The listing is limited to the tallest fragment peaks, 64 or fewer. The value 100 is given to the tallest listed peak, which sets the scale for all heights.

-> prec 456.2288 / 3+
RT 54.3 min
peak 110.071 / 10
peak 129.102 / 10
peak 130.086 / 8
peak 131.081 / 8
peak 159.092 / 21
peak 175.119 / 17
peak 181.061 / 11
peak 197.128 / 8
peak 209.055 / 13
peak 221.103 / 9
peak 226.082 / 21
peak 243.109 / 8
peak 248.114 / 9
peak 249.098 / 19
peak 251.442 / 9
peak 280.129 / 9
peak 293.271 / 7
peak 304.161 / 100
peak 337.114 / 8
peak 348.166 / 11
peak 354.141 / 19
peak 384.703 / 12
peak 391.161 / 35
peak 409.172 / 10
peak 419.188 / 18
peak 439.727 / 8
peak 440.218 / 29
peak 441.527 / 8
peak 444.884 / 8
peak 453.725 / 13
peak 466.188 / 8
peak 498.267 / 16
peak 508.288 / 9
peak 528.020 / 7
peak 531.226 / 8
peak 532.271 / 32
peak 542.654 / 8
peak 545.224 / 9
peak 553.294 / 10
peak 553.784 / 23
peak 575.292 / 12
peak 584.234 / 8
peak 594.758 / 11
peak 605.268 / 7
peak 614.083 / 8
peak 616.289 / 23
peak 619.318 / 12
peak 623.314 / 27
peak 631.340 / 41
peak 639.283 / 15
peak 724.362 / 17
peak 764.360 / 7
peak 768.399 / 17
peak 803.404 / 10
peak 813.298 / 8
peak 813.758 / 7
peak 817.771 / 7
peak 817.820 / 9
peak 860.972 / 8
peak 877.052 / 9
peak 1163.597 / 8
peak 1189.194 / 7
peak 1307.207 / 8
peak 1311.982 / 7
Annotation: 110.071 is immonium H, 175.119 is y1, 226.082 is b2-18, 243.109 is int. NQ, 304.161 is y2, 354.141 is b3-18, 384.703 is y6^2, 419.188 is y3, 439.727 is y7-18^2, 440.218 is y7-17^2, 498.267 is y8^2, 532.271 is y4, 553.294 is y9-18^2, 553.784 is y9-17^2, 619.318 is y10^2, 631.340 is y5, 768.399 is y6
Likeliest peptide: ENQVQHVLDER 0.99
Mods: none | Theoretical neutral mass: 1365.6637 Da | Bonds covered: 8 of 10 | Protein match: Uncharacterized protein (CHLRE_16g669800v5, A0A2K3CUB1) | Taxon: Chlamydomonas reinhardtii | Stretches of unproven order: N2-Q3, V4-Q5

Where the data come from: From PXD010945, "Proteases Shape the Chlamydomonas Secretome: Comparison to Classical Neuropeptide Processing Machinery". Sample: Chlamydomonas reinhardtii. Conditions of this sample: material: soluble secretome of mating gametes; extract: SDS-PAGE gel slice, tryptic digest. The digest was prepared with trypsin. Acquired on Orbitrap Fusion.